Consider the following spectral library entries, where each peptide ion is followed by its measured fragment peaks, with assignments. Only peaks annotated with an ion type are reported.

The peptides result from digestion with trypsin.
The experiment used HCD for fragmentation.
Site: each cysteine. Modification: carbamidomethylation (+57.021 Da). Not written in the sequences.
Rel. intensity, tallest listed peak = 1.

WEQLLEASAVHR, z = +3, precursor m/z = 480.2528
159.091[0.72] imm W
175.119[1.00] y1
206.124[0.22] y3²⁺
312.176[0.30] y2
411.246[0.29] y3
444.188[0.27] b3
482.286[0.23] y4
569.311[0.59] y5
640.355[0.50] y6
769.397[0.47] y7
882.476[0.26] y8
Probability: 0.99